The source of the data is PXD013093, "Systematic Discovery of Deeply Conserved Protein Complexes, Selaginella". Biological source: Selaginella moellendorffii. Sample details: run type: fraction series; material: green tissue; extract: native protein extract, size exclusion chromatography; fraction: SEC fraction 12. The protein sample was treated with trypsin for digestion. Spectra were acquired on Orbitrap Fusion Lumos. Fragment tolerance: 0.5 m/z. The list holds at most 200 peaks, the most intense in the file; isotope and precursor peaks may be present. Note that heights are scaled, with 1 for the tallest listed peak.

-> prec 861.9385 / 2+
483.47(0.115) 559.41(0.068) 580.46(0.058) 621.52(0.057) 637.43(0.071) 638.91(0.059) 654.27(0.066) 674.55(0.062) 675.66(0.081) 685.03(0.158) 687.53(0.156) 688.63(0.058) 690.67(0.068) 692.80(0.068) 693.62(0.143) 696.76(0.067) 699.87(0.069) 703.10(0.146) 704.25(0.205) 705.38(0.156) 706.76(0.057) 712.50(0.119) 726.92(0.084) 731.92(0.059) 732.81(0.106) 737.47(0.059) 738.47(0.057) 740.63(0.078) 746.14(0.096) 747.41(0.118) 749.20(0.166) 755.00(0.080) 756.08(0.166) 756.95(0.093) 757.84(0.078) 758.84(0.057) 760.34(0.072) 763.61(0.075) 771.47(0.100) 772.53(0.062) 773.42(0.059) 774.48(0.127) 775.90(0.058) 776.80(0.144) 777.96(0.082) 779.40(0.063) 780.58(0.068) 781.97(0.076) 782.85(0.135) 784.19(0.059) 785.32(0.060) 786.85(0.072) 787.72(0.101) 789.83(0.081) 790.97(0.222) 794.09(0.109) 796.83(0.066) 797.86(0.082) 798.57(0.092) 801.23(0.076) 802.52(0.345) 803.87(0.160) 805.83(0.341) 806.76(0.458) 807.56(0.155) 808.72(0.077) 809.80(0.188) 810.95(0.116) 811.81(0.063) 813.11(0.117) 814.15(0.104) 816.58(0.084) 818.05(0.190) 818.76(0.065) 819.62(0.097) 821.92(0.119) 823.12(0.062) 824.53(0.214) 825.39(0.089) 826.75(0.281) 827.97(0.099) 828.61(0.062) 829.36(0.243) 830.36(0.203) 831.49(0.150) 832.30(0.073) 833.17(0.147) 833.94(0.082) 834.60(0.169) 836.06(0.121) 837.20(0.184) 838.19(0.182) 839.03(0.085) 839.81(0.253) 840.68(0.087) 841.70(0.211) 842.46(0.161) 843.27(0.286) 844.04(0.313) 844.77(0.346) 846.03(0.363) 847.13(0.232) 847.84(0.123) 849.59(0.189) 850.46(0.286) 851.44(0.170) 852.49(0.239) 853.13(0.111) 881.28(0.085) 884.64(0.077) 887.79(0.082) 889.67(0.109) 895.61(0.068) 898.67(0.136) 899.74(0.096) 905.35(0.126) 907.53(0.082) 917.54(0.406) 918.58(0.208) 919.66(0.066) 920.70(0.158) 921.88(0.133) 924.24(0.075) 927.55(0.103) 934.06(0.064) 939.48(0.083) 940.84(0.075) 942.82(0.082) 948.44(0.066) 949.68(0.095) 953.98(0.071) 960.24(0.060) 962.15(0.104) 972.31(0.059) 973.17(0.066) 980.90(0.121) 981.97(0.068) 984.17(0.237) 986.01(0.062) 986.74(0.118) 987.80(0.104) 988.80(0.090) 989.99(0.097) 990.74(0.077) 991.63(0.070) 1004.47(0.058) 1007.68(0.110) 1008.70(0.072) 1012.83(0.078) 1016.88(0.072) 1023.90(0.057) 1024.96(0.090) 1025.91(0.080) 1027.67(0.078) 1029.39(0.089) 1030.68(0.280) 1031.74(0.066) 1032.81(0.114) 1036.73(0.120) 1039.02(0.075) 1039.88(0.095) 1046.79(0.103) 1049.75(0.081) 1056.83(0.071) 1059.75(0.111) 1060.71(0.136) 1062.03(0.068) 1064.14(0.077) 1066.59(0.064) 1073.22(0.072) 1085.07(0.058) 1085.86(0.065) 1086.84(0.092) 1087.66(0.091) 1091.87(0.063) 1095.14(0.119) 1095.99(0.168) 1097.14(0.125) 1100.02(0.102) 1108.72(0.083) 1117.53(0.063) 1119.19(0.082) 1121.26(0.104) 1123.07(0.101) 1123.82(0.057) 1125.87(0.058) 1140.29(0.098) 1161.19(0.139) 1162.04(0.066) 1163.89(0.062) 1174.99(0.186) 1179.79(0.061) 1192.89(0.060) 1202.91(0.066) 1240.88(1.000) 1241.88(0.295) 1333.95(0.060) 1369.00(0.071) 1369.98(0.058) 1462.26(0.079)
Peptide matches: {"[Acetyl]-ALQQPLLDDPEAQSR": 0.99}
Mods: acetylation on the N-terminus
Elemental formula: C73H119N21O27
Matched intensity: 17%
From protein: Protein DETOXIFICATION (SELMODRAFT_118985, D8SK72)
Residues: 2-16
Precursor neutral mass: 1721.862 Da
Residues whose order the peaks leave open: L2-Q4, P10-R15
Fragment assignments: [(1240.88, "y11"), (806.76, "b7"), (917.54, "y8"), (802.52, "y7"), (805.83, "y14(2+)"), (1241.88, "y11 13C"), (1030.68, "y9"), (918.58, "y8 13C"), (687.53, "y6"), (693.62, "b6"), (1036.73, "b9"), (483.47, "b4"), (853.13, "parent-H2O(2+)"), (1031.74, "y9 13C"), (580.46, "b5"), (688.63, "y6 13C")]